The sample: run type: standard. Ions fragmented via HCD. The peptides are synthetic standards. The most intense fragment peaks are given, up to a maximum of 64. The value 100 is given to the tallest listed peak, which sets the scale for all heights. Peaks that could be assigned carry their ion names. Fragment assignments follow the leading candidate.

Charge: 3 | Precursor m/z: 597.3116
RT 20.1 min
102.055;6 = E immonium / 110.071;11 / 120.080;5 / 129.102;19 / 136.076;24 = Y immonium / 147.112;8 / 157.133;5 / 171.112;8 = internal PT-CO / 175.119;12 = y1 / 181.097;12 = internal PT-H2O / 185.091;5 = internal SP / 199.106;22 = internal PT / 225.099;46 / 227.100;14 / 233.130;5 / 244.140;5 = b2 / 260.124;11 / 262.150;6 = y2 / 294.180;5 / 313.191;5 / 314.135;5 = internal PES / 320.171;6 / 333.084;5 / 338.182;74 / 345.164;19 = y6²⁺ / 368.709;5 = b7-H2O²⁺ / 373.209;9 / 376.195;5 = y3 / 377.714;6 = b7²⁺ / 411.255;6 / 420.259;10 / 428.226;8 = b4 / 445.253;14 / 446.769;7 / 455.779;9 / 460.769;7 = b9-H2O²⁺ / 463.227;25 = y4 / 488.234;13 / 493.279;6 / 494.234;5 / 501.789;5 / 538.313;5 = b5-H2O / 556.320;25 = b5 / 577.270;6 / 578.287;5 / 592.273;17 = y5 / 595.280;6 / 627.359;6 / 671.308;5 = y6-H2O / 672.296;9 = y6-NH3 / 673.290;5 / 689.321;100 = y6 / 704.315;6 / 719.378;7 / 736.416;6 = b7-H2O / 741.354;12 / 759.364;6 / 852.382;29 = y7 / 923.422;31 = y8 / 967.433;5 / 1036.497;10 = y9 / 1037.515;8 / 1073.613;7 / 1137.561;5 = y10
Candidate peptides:
1. RSPSKPTLAYPESNSR [99%]
Modified residues: none; Calculated monoisotopic mass: 1788.9119 Da; Bond coverage: 13 of 15; Residues whose order the peaks leave open: R1-S2, P3-S4